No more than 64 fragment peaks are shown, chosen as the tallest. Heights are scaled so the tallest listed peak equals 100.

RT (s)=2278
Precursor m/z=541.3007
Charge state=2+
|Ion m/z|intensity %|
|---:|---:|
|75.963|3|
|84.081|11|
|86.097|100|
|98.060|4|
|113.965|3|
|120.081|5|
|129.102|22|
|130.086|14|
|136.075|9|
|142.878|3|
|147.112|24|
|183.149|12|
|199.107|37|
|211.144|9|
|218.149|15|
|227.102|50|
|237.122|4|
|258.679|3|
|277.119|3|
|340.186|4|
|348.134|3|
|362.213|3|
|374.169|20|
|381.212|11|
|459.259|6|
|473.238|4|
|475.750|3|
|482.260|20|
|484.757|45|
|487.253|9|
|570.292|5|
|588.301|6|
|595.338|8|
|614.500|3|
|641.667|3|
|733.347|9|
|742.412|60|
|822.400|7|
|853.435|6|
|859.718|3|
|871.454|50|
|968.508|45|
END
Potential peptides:
1. IPEFLTYAK [99%]
Precursor error: +1.2 ppm; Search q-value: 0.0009; From protein: Putative glycolate oxidase, subunit GlcD (HMP0721_1530, E6MHP5); Residues: 362-370
Peaks accounted for:
mz,ion
84.081,imm K-NH3
86.097,imm L/I
120.081,imm F
129.102,y1-H2O
130.086,y1-NH3
136.075,imm Y
147.112,y1
183.149,a2
199.107,PE-CO internal
211.144,b2
218.149,y2
227.102,PE internal
277.119,EF internal
340.186,b3
374.169,PEF internal
381.212,y3
459.259,a4
475.750,y8-H2O(2+)
482.260,y4
484.757,y8(2+)
487.253,b4
588.301,PEFLT internal
595.338,y5
742.412,y6
853.435,y7-H2O
871.454,y7
968.508,y8

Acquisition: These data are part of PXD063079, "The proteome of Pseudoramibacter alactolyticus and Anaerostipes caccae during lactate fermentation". Species in the dataset: Anaerostipes caccae and Pseudoramibacter alactolyticus. Experimental condition: material: cells; time: mid-exponential phase. Digested with trypsin. The mass spectrometer used was Q Exactive, with HCD as the fragmentation method.